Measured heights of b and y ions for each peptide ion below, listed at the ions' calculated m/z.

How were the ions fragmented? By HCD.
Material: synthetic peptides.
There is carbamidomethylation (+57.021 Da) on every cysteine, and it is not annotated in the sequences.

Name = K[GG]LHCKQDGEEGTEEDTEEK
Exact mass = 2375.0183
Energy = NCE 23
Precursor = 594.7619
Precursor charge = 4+
m/z        intensity  ion
================================
147.113    60         y(1)
276.155    140        y(2)
311.140    70         y(5)++
375.661    60         y(6)++
405.198    70         y(3)
440.183    90         y(7)++
447.207    30         b(10)+++
466.214    120        b(11)+++
490.706    130        y(8)++
499.897    230        b(12)+++
506.246    230        y(4)
542.911    110        b(13)+++
585.925    50         b(14)+++
605.785    170        b(9)++
621.273    539        y(5)
624.267    80         b(15)+++
670.307    320        b(10)++
698.817    619        b(11)++
749.341    669        b(12)++
750.315    999        y(6)
813.862    470        b(13)++
862.361    40         y(15)++
878.384    60         b(14)++
879.358    559        y(7)
980.405    90         y(8)
1037.427   40         y(9)

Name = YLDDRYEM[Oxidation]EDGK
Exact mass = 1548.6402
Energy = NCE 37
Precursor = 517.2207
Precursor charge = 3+
m/z        intensity  ion
================================
147.113    220        y(1)
204.134    999        y(2)
277.155    60         b(2)
319.161    240        y(3)
448.204    60         y(4)
522.227    110        y(8)++
579.740    200        y(9)++
595.239    50         y(5)
637.254    280        y(10)++
663.310    20         b(5)
693.796    140        y(11)++
724.282    10         y(6)
887.345    20         y(7)

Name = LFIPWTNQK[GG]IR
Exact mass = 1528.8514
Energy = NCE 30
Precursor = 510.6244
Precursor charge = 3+
m/z        intensity  ion
================================
175.119    90         y(1)
261.160    519        b(2)
288.203    110        y(2)
374.244    40         b(3)
530.341    80         y(3)
578.815    999        y(8)++
635.357    220        y(9)++
658.399    110        y(4)
678.377    20         b(10)++
772.442    150        y(5)
873.490    290        y(6)
1059.569   100        y(7)
1156.622   30         y(8)

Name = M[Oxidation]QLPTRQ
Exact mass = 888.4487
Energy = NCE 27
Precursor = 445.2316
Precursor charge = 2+
m/z        intensity  ion
================================
147.076    20         y(1)
251.143    50         y(4)++
276.101    300        b(2)
303.178    10         y(2)
389.185    270        b(3)
404.225    30         y(3)
501.278    999        y(4)
614.362    360        y(5)
742.421    60         y(6)

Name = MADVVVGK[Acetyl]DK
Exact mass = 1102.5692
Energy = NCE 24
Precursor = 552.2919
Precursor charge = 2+
m/z        intensity  ion
================================
203.085    380        b(2)
262.140    50         y(2)
318.112    569        b(3)
344.205    10         y(6)++
417.180    390        b(4)
432.245    50         y(3)
451.253    20         y(8)++
486.772    10         y(9)++
489.267    589        y(4)
516.249    290        b(5)
588.335    859        y(5)
615.317    100        b(6)
672.339    10         b(7)
687.404    999        y(6)
786.472    250        y(7)
901.499    819        y(8)
972.536    330        y(9)

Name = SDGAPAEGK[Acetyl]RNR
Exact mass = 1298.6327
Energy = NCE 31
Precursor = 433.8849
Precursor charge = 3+
m/z        intensity  ion
================================
175.119    40         y(1)
203.066    170        b(2)
260.088    180        b(3)
289.162    10         y(2)
331.125    10         b(4)
336.699    110        y(5)++
401.220    30         y(6)++
436.738    80         y(7)++
485.265    999        y(8)++
520.783    80         y(9)++
549.294    679        y(10)++
606.808    130        y(11)++

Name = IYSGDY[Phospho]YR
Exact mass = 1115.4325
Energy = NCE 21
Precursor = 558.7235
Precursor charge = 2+
m/z        intensity  ion
================================
277.155    340        b(2)
364.187    60         b(3)
420.650    60         y(6)++
502.181    150        y(7)++
581.212    20         y(3)
696.239    30         y(4)
753.260    140        y(5)
840.292    999        y(6)
1003.356   140        y(7)

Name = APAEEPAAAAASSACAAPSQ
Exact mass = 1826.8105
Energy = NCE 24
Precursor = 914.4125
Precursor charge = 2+
m/z        intensity  ion
================================
147.076    80         y(1)
234.108    70         y(2)
331.161    999        y(3)
369.177    10         b(4)
402.198    110        y(4)
473.235    20         y(5)
498.219    50         b(5)
633.266    30         y(6)
666.309    30         b(7)
704.303    10         y(7)
737.346    50         b(8)
791.335    20         y(8)
808.384    70         b(9)
878.367    30         y(9)
879.421    70         b(10)
949.404    20         y(10)
950.458    60         b(11)
1020.441   20         y(11)
1037.490   20         b(12)
1091.479   10         y(12)
1124.522   20         b(13)
1195.559   30         b(14)
1330.606   30         y(15)
1355.590   30         b(15)
1426.627   70         b(16)
1497.664   430        b(17)

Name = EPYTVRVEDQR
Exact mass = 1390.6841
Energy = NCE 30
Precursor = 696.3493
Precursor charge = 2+
m/z        intensity  ion
================================
175.119    40         y(1)
303.178    999        y(2)
418.204    20         y(3)
583.302    20         y(9)++
631.828    539        y(10)++
646.315    20         y(5)
974.494    20         b(8)
1089.521   699        b(9)
1217.580   20         b(10)

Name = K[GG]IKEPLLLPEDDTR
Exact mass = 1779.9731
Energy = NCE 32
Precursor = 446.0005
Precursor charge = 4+
m/z        intensity  ion
================================
175.119    120        y(1)
276.167    999        y(2)
355.713    50         b(5)++
356.229    30         b(2)
366.662    260        y(6)++
391.194    190        y(3)
412.255    60         b(6)++
468.797    100        b(7)++
484.324    70         b(3)
506.221    460        y(4)
525.340    40         b(8)++
613.367    140        b(4)
635.263    330        y(5)
710.420    40         b(5)
732.316    599        y(6)
823.504    350        b(6)
845.400    70         y(7)
936.588    340        b(7)
958.484    60         y(8)
1049.672   40         b(8)

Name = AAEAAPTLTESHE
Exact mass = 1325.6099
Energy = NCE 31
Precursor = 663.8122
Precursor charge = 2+
m/z        intensity  ion
================================
143.081    180        b(2)
272.124    310        b(3)
285.119    50         y(2)
343.161    330        b(4)
372.151    80         y(3)
414.198    150        b(5)
457.217    200        y(8)++
492.735    20         y(9)++
501.194    40         y(4)
602.242    90         y(5)
715.326    40         y(6)
816.373    50         y(7)
913.426    999        y(8)
984.463    190        y(9)
1055.500   110        y(10)
1184.543   30         y(11)

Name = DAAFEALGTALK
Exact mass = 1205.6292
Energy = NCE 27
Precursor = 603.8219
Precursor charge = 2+
m/z        intensity  ion
================================
147.113    100        y(1)
187.071    909        b(2)
258.108    969        b(3)
260.197    60         y(2)
331.234    80         y(3)
405.177    150        b(4)
432.282    90         y(4)
475.271    130        y(9)++
489.303    490        y(5)
510.790    40         y(10)++
534.219    80         b(5)
602.387    350        y(6)
605.257    100        b(6)
673.424    739        y(7)
718.341    40         b(7)
802.467    999        y(8)
949.535    799        y(9)
1020.572   300        y(10)

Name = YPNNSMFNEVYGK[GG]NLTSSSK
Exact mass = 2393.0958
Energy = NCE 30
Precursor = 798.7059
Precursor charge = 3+
m/z        intensity  ion
================================
147.113    110        y(1)
234.145    150        y(2)
261.123    140        b(2)
321.177    250        y(3)
375.166    60         b(3)
408.209    440        y(4)
489.209    60         b(4)
489.764    180        y(8)++
509.257    529        y(5)
518.275    210        y(9)++
576.241    120        b(5)
599.807    509        y(10)++
622.341    320        y(6)
649.341    100        y(11)++
707.282    280        b(6)
713.862    40         y(12)++
736.384    629        y(7)
770.884    30         y(13)++
844.418    999        y(14)++
854.350    180        b(7)
909.938    30         y(15)++
953.454    30         y(16)++
968.393    220        b(8)
978.521    230        y(8)
1010.476   60         y(17)++
1035.543   819        y(9)
1067.497   40         y(18)++
1097.436   210        b(9)
1116.024   50         y(19)++
1196.504   150        b(10)
1198.606   809        y(10)
1297.675   90         y(11)